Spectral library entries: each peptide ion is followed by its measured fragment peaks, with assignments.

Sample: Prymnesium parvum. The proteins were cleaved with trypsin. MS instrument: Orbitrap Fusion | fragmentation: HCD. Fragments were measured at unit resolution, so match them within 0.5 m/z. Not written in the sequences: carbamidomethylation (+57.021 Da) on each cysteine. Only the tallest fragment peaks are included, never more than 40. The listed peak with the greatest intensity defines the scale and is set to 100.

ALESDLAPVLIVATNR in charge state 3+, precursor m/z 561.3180
157.2 (60.5) (a2 or y1-18), 158.1 (9.6), 169.1 (14.1), 171.2 (6.0)
175.2 (17.3) (y1), 185.1 (41.9) (b2), 197.2 (15.8), 199.1 (13.6)
201.2 (6.4) (b4^2), 213.1 (7.1), 227.2 (7.0), 228.1 (8.1)
229.1 (6.1), 310.3 (17.4), 314.2 (11.4) (b3), 332.0 (8.1)
390.3 (28.5) (y3), 423.3 (8.4), 461.2 (100.0) (y4), 462.3 (11.1) (y4 isotope)
498.2 (7.8) (b5-18), 516.2 (12.7) (b5), 542.5 (7.0), 587.3 (11.3)
629.3 (12.2) (b6), 673.1 (6.3), 673.5 (55.6) (y6), 674.3 (7.5)
700.4 (40.6) (b7), 720.5 (9.0), 721.5 (20.3), 786.3 (14.3)
786.7 (17.4) (y7), 825.5 (9.3), 846.4 (6.5), 885.6 (7.8) (y8)
896.5 (15.9) (b9), 982.6 (28.0) (y9), 983.6 (14.1) (y9 isotope), 1009.7 (6.6) (b10)
Match probability: 0.99